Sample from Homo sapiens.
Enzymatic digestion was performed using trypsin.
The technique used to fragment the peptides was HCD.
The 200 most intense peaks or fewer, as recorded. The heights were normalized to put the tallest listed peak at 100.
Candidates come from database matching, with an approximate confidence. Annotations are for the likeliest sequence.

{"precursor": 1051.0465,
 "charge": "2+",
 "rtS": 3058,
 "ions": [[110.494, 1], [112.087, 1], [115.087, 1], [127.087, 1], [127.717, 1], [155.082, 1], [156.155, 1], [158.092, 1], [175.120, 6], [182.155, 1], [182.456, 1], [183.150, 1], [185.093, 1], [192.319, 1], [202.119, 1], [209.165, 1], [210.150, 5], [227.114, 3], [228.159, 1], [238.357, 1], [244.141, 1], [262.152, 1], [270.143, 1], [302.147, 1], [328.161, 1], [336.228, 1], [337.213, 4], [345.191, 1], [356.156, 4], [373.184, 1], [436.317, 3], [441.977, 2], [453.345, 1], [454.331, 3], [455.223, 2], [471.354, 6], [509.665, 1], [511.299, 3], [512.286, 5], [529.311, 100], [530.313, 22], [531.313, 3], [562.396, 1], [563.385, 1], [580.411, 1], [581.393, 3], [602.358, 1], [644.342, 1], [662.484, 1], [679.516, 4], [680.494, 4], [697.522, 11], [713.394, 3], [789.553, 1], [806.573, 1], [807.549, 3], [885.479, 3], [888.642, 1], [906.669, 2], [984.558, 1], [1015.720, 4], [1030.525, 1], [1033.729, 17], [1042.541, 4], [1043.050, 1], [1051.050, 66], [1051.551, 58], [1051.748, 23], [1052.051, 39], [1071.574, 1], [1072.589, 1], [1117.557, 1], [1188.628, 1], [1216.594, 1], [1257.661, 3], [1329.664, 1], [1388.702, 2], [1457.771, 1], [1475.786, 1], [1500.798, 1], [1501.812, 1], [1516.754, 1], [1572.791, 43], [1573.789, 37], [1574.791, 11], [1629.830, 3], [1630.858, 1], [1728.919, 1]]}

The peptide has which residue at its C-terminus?
Arginine (R).

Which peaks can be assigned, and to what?
m/z 175.120: y(1) +R
m/z 262.152: y(2) +S
m/z 529.311: y(5) +GPI
m/z 644.342: y(6) +D
m/z 885.479: y(8) +LQ
m/z 984.558: y(9) +V
m/z 1071.574: y(10) +S
m/z 1257.661: y(11) +W
m/z 1388.702: y(12) +M
m/z 1516.754: y(13) +Q
m/z 1728.919: y(15) +VL
m/z 244.141: b(2) +SR
m/z 373.184: b(3) +E
m/z 713.394: b(6) +VLQ
m/z 1030.525: b(8) +MW
m/z 1117.557: b(9) +S
m/z 1216.594: b(10) +V
m/z 1457.771: b(12) +LQ
m/z 1572.791: b(13) +D
m/z 1629.830: b(14) +G
m/z 158.092: y(1)-NH3
m/z 511.299: y(5)-H2O
m/z 512.286: y(5)-NH3
m/z 227.114: b(2)-NH3
m/z 356.156: b(3)-NH3
m/z 455.223: b(4)-NH3
m/z 345.191: a(3)
m/z 1188.628: a(10)
m/z 1042.541: precursor-NH3 2+
m/z 1051.050: precursor 2+
m/z 127.087: internal-GP-CO
m/z 155.082: internal-GP
m/z 112.087: imm(R-NH3)
m/z 530.313: y(5) 13C
m/z 531.313: y(5) 13C2
m/z 1043.050: precursor-NH3 2+ 13C
m/z 1051.551: precursor 2+ 13C
m/z 1052.051: precursor 2+ 13C2
m/z 1573.789: b(13) 13C
m/z 1574.791: b(13) 13C2

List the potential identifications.
#1 SREVLQMWSVLQDGPISR | 0.99